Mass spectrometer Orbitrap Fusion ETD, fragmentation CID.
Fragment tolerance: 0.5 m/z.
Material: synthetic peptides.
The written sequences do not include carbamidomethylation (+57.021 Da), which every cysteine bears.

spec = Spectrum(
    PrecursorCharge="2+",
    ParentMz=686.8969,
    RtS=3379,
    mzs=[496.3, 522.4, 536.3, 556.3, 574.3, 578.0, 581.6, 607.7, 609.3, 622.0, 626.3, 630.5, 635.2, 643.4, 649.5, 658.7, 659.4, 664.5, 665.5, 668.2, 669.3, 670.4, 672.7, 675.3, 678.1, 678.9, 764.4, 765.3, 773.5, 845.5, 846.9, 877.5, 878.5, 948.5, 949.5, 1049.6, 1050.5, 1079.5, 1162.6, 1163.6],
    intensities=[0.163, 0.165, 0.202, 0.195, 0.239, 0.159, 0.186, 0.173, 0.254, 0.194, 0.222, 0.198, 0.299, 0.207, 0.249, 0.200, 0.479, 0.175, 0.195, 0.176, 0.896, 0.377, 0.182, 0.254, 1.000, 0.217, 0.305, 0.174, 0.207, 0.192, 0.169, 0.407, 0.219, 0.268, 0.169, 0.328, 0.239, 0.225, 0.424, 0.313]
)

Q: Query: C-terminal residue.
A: Arginine (R)

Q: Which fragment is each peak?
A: precursor-H2O(2+) at 678.1; y10 at 1162.6; y7 at 877.5; y9 at 1049.6; y10 M+1 at 1163.6; y6 at 764.4; y8 at 948.5; b6 at 609.3; y5 at 649.5; y9 M+1 at 1050.5; y7 M+1 at 878.5; y4 at 536.3; y6 M+1 at 765.3; y8 M+1 at 949.5; b5 at 496.3

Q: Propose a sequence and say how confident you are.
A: PILTALDIFVDR - 99%

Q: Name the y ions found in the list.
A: y4, y5, y6, y7, y8, y9 and y10.

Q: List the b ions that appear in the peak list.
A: b5 and b6.